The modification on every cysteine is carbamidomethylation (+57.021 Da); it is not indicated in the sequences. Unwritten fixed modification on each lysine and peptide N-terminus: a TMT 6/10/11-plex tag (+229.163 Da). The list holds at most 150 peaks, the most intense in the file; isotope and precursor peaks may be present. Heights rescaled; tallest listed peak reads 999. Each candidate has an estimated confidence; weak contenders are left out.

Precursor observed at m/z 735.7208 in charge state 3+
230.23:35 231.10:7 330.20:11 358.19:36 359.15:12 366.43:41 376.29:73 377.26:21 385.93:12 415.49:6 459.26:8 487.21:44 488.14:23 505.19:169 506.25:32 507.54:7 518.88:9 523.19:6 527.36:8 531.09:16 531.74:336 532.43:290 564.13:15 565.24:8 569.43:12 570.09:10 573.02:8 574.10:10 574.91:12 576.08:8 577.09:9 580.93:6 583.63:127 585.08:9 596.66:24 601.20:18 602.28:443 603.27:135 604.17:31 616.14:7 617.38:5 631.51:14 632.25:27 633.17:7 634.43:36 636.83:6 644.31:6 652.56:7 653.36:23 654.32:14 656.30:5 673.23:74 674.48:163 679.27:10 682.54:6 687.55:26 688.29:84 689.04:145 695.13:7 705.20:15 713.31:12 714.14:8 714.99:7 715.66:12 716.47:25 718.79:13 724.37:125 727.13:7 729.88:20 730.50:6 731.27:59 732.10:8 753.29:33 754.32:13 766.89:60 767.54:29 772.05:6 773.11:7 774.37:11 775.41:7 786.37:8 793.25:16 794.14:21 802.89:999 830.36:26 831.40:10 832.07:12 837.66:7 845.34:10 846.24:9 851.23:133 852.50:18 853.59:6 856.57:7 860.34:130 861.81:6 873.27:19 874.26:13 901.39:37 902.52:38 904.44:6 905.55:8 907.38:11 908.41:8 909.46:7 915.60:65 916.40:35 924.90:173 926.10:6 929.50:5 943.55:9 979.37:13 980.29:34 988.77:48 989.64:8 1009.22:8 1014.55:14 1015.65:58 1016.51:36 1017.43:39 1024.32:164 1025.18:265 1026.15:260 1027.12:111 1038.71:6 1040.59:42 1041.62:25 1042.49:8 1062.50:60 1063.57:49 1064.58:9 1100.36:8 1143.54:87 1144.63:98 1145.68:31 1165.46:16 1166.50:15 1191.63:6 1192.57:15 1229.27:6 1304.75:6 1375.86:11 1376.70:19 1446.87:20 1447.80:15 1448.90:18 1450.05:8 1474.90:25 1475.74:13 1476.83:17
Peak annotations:
mz,ion
376.29,y1 +K
505.19,y2 +E
634.43,y3 +E
731.27,y4 +P
830.36,y5 +V
1040.59,y7 +PL
766.89,y11++
802.89,y12++ +A
860.34,y13++ +D
924.90,y14++ +E
602.28,b3 +QED
673.23,b4 +A
901.39,b6 +PM
583.63,b8++ +IE(na)
688.29,b10++ +PL
753.29,b5-NH3
851.23,b13++ or y13-H2O++
377.26,y1 isotope
506.25,y2 isotope
603.27,b3 isotope
732.10,y4 isotope
754.32,b5-NH3 isotope
831.40,y5 isotope
1041.62,y7 isotope
Rank 1: QEDAPMIEPLVPEEK, carrying a sodium ion in place of a proton (+21.982 Da) at an undetermined site (good, 90%)
Protein match: Isoform 2 of Band 4.1-like protein 3 (EPB41L3, Q9Y2J2-2)
Residues: 589-603
Observed mass: 2204.141 Da

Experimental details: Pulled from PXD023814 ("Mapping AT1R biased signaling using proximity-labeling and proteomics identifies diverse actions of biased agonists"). Material from Homo sapiens was analysed. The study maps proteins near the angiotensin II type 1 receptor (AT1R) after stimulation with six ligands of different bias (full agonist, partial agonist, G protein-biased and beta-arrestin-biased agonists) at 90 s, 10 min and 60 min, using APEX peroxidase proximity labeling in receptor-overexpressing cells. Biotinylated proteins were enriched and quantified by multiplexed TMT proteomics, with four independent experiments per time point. The proteins were cleaved with trypsin. Peptides were fragmented with CID. Fragments were measured at unit resolution, so match them within 0.5 m/z.